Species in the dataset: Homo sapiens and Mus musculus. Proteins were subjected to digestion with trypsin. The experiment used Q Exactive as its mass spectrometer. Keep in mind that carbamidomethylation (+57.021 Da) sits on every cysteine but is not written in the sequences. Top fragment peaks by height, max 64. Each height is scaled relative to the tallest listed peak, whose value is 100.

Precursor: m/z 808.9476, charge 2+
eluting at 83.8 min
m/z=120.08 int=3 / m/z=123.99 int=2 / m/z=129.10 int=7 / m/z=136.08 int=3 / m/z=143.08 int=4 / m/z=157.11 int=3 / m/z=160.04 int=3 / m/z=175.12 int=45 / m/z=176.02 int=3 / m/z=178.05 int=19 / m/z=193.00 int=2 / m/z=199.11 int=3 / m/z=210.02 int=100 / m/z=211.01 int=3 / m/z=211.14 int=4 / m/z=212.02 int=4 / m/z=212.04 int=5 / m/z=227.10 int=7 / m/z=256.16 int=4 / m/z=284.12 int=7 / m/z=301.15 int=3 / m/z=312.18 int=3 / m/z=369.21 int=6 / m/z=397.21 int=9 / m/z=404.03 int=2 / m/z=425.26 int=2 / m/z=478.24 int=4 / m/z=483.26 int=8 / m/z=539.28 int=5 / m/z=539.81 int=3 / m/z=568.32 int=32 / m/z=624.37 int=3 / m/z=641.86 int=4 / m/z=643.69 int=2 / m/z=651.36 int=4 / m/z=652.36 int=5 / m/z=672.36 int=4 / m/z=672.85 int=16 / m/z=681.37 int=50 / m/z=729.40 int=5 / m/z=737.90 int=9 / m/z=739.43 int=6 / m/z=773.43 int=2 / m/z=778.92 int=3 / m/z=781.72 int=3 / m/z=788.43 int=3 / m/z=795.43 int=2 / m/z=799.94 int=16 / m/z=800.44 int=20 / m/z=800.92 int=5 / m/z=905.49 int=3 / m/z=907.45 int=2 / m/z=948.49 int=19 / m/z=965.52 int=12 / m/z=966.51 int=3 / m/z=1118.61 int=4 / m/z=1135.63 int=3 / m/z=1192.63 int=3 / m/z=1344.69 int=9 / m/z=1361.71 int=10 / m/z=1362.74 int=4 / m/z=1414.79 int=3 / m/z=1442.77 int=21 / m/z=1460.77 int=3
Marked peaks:
143.08  b(2)
157.11  y(1)-H2O
175.12  y(1)
199.11  int(PE-CO)
211.14  int(LP)
227.10  int(PE)
256.16  b(3)
284.12  int(PEG)
312.18  y(2)
397.21  int(LPEG)
425.26  y(3)
483.26  y(8)++
539.28  b(6)
539.81  y(9)++
568.32  y(10)++
624.37  a(7)
652.36  b(7)
672.36  y(12)-H2O++
672.85  y(12)-NH3++
681.37  y(12)++
729.40  y(13)-NH3++
737.90  y(13)++
739.43  y(6)
773.43  y(14)++
799.94  prec-H2O++
800.44  prec-H2O++ isotope
948.49  y(8)-NH3
965.52  y(8)
1118.61  y(10)-NH3
1135.63  y(10)
1192.63  b(12)
1344.69  y(12)-NH3
1361.71  y(12)
1442.77  b(14)
Peptide call: AALPEGLPEASRLHR
Certainty: high
Modifications: none | Formula: C70H117N23O21 | Calculated monoisotopic mass: 1615.8794 Da | Precursor error: +0.7 ppm | Bonds covered: 10 of 14 | Protein match: Growth/differentiation factor 15 (GDF15, Q99988) | Neutral mass: 1615.881 Da